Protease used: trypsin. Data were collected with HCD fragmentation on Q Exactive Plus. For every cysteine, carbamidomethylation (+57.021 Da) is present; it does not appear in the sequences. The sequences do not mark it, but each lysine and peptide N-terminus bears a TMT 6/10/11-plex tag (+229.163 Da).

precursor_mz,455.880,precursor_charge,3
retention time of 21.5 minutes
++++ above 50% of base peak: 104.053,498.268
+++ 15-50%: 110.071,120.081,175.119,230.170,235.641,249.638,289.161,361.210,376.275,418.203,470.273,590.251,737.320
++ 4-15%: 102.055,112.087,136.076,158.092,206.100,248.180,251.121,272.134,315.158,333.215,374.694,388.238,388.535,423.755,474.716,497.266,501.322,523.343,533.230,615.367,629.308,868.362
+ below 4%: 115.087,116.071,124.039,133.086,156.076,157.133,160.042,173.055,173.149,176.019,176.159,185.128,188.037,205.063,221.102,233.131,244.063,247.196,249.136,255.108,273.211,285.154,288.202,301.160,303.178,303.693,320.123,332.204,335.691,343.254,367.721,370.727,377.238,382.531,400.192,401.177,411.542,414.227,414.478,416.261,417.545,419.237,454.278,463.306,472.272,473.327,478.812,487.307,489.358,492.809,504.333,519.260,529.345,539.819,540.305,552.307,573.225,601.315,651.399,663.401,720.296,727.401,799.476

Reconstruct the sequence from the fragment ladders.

Charge 3+ and m/z 455.880 put the neutral mass of the precursor at 1364.618 Da.

The y series is read from the C-terminus and starts from water plus a proton (19.018):
y1 175.119: +156.101 = R
y2 289.161: +114.042 = N
y3 418.203: +129.042 = E
y4 533.230: +115.027 = D
y5 590.251: +57.021 = G
y6 737.320: +147.069 = F
y7 868.362: +131.042 = M
Spacing between the final y ion and MH+: 497.26 = a gap that may be H + M, after taking off the terminal +229.16 (this step gives no order)

The b series goes from the N-terminus, and its starting value is a proton (1.007):
b1 361.210: +360.203 = M with the terminal +229.16
b2 498.268: +137.058 = H
b3 629.308: +131.040 = M

Peptide matched to the spectrum: MHMFGDENR, computed mass 1364.617 Da.

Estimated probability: 99%
Peaks accounted for: 102.055 [immonium E], 104.053 [immonium M], 110.071 [immonium H], 112.087 [immonium R-NH3], 120.081 [immonium F], 158.092 [y1-NH3+], 173.055 [int(GD)], 175.119 [y1+], 230.170 [intact tag], 249.638 [b2++], 272.134 [y2-NH3+], 289.161 [y2+], 315.158 [b3++], 320.123 [int(FGD)], 333.215 [a1+], 361.210 [b1+], 400.192 [y3-H2O+], 401.177 [y3-NH3+], 418.203 [y3+], 470.273 [a2+], 474.716 [b6++], 498.268 [b2+], 533.230 [y4+], 573.225 [y5-NH3+], 590.251 [y5+], 601.315 [a3+], 629.308 [b3+], 720.296 [y6-NH3+], 737.320 [y6+], 868.362 [y7+]